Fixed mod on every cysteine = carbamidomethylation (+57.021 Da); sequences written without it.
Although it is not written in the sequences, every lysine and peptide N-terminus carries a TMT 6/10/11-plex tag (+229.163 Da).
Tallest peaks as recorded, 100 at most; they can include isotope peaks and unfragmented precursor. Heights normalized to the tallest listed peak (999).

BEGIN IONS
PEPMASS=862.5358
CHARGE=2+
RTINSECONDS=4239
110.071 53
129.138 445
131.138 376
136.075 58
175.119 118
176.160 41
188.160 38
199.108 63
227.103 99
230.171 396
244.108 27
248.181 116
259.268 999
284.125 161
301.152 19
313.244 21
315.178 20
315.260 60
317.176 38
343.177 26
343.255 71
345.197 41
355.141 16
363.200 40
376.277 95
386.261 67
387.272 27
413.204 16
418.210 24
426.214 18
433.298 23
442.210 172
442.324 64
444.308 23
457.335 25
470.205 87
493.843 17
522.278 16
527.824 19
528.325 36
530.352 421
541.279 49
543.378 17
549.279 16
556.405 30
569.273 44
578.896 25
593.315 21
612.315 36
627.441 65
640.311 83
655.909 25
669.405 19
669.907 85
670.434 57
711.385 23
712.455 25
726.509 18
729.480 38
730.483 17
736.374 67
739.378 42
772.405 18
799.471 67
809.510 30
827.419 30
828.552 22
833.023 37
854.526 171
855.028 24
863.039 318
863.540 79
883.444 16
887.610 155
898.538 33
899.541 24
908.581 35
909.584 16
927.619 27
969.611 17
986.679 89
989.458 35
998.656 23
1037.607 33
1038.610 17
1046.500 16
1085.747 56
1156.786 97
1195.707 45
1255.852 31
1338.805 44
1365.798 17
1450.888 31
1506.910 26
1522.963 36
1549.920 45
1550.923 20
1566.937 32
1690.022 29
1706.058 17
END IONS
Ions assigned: y1 (175.119); y3 (387.272); y7 (799.471); y8 (898.538); y9++ (527.824); b1 (343.255); b2 (442.324); b4 (670.434); b10++ (669.405); b11 (1450.888); y9-NH3 (1037.607); b5-NH3 (809.510); b6-NH3 (908.581); a1 (315.260); tag ion (230.171); tag reporter (129.138); tag reporter (131.138); y8 13C (899.541); b6-NH3 13C (909.584); y9-NH3 13C (1038.610)
Plausible peptides:
- LVIDRVPSVEIVR - 0.90
Modifications: only the fixed ones; Elemental formula: C75[13C]4H139N20[15N]O21; Calculated mass: 1723.0559 Da; Error: +0.7 ppm; Explained intensity: 27%; Backbone bonds with an ion: 8 of 12; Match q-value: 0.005; From protein: Glutamate-1-semialdehyde 2,1-aminomutase (hemL, P30949); Organism: Bacillus subtilis; Observed mass: 1723.057 Da; Order taken from the database: I3-D4, P7-E10

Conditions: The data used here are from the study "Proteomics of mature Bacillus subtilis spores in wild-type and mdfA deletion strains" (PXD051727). The sample was taken from Bacillus subtilis PY79. Sample conditions: strain: PY79; material: mature spores; extract: high pH reversed-phase peptide fraction; fraction: 6. Digest: trypsin. MS used: Orbitrap Fusion.